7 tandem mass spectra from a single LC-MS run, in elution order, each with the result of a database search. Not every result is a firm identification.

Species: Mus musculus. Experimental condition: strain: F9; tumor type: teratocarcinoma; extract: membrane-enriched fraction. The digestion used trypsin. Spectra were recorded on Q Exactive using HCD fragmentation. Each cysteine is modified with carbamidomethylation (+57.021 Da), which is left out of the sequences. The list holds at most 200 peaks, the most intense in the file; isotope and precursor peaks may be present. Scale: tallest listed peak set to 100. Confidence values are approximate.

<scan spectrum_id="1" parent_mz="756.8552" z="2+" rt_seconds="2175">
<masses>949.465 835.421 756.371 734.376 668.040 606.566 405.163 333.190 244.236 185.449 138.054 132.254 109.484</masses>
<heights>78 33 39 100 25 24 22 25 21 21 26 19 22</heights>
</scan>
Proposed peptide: LSSEM(+15.99)NTSTVNSAR
Reliability: highly likely, 90%
Other contenders: none found
Modified residues: oxidation on M5 | Precursor mass error: +4.8 ppm | Intensity explained: 52% | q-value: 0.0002 | Source protein: Lamin-B1 (Lmnb1, P14733) | Position in protein: 278-291
Ion assignments: y3 at 333.190, y7 at 734.376, y8 at 835.421, y9 at 949.465

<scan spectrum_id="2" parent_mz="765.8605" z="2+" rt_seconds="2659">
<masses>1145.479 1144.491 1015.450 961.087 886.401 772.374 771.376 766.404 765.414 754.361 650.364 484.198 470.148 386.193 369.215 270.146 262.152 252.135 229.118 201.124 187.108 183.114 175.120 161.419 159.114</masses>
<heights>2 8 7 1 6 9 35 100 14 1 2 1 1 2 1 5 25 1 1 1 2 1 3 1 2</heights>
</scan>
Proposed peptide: LSSVEEDPGANQER
Reliability: highly likely, 90%
Other contenders: none found
Modified residues: none | Precursor mass error: +7.0 ppm | Intensity explained: 36% | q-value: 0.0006 | Source protein: 3-hydroxy-3-methylglutaryl-coenzyme A reductase (Hmgcr, Q01237) | Position in protein: 382-395
Ion assignments: int SV-CO at 159.114, y1 at 175.120, b2-H2O at 183.114, int SV at 187.108, b2 at 201.124, int VE at 229.118, b3-H2O at 270.146, b4-H2O at 369.215, y7(2+) at 386.193, y7 at 771.376, y7 isotope at 772.374, y8 at 886.401, y9 at 1015.450, y10 at 1144.491

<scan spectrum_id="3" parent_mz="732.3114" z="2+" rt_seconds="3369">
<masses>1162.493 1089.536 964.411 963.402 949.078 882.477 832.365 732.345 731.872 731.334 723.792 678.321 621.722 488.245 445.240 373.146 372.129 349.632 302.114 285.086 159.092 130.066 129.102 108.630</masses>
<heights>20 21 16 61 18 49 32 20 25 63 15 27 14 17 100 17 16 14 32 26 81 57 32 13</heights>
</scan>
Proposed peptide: WDAQMEEEPSNK
Reliability: highly likely, 90%
Other contenders: none found
Modified residues: none | Precursor mass error: +3.3 ppm | Intensity explained: 52% | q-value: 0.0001 | Source protein: Nucleolar GTP-binding protein 2 (Gnl2, Q99LH1) | Position in protein: 658-669
Ion assignments: y1-H2O at 129.102, immonium W at 159.092, b2 at 302.114, b3 at 373.146, y4 at 445.240, precursor-NH3(2+) at 723.792, y7 at 832.365, y8 at 963.402, y8 isotope at 964.411, y10 at 1162.493

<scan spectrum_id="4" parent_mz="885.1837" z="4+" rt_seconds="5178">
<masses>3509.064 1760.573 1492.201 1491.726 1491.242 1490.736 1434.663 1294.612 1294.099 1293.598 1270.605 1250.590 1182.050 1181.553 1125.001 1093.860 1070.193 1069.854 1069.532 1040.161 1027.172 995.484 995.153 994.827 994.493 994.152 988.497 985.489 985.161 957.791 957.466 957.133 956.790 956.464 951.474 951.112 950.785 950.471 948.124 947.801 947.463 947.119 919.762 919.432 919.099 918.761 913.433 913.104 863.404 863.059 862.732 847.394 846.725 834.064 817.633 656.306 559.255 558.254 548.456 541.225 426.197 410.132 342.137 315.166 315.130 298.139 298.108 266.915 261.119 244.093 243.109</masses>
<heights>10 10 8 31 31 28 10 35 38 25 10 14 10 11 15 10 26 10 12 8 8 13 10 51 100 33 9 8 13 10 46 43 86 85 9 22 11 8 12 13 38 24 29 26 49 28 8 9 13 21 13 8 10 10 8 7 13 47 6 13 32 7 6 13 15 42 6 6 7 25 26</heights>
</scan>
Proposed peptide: AQQGPSSQGKPAYFREEEEEIHSPALLPEAQN
Reliability: highly likely, 90%
Other contenders: none found
Modified residues: none | Precursor mass error: +7.0 ppm | Intensity explained: 68% | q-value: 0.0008 | Source protein: Protein lin-28 homolog A (Lin28a, Q8K3Y3) | Position in protein: 178-209
Ion assignments: y2-H2O at 243.109, y2-NH3 at 244.093, y2 at 261.119, int PEA at 298.139, y3-NH3 at 315.130, int PEAQ at 426.197, y5-NH3 at 541.225, y5 at 558.254, y5 isotope at 559.255, b7 at 656.306, b23(3+) at 862.732, b23(3+) isotope at 863.059, b25(3+) at 918.761, b25(3+) isotope at 919.099, b25(3+) 2nd isotope at 919.432, b25(3+) 3rd isotope at 919.762, b10-H2O at 951.474, b26(3+) at 956.464, b26(3+) isotope at 956.790, b26(3+) 2nd isotope at 957.133, b26(3+) 3rd isotope at 957.466, b27(3+) at 994.152, b27(3+) isotope at 994.493, b27(3+) 2nd isotope at 994.827, b27(3+) 3rd isotope at 995.153, b29(3+) at 1069.532, b20(2+) at 1125.001, b21(2+) at 1181.553, b21(2+) isotope at 1182.050, b23(2+) at 1293.598, b23(2+) isotope at 1294.099, b27(2+) at 1490.736, b27(2+) isotope at 1491.242

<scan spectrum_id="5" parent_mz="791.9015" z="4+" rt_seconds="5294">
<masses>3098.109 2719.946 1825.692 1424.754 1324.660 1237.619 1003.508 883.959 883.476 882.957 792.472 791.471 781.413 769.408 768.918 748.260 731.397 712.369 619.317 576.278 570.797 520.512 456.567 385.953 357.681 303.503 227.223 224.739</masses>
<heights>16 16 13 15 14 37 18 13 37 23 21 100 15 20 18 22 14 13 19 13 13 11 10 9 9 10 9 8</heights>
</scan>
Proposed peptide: VKPSNSSCDPGASIDIIVSPHGGLTVSAQDR
Reliability: highly likely, 90%
Other contenders: none found
Modified residues: only the fixed ones | Precursor mass error: +6.3 ppm | Intensity explained: 31% | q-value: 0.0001 | Source protein: Motile sperm domain-containing protein 2 (Mospd2, Q9CWP6) | Position in protein: 374-404
Ion assignments: y11(2+) at 570.797, y5 at 576.278, y12(2+) at 619.317, y14(2+) at 712.369, y15(2+) at 768.918, y17(2+) at 882.957, y10 at 1003.508, y12 at 1237.619, y13 at 1324.660

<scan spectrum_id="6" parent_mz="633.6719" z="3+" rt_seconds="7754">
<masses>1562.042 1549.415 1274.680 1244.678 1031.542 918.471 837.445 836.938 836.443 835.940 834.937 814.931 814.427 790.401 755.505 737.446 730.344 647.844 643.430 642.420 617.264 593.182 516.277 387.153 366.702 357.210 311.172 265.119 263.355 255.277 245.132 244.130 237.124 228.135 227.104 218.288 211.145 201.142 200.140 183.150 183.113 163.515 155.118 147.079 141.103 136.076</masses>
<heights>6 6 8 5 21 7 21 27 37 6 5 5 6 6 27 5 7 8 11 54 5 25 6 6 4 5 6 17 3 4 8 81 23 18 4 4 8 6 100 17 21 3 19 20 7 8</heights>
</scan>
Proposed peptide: LNEANLNVELMKHFAR
Reliability: about even, 60%
Other contenders: none found
Ion assignments: a2 at 200.140, a2 isotope at 201.142, b2 at 228.135, y8(2+) at 516.277, y14(2+) at 836.443, y14(2+) isotope at 836.938, y14(2+) 2nd isotope at 837.445, y8 at 1031.542, y10 at 1244.678
Probably mixed in: VMQEEIFGPILPIVSVK [z=3] - b5 at 617.264, y6 at 642.420, b6 at 730.344, y7 at 755.505

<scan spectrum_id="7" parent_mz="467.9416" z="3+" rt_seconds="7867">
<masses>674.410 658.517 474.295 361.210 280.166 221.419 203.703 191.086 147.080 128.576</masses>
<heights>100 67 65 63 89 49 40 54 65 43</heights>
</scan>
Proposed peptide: MSPLSIVTVLVDK
Reliability: highly likely, 90%
Other contenders: none found
Modified residues: none | Precursor mass error: +5.8 ppm | Intensity explained: 44% | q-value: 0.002 | Source protein: Acyl-coenzyme A thioesterase 9, mitochondrial (Acot9, Q9R0X4) | Position in protein: 138-150
Ion assignments: a2 at 191.086, y3 at 361.210, y4 at 474.295, y6 at 674.410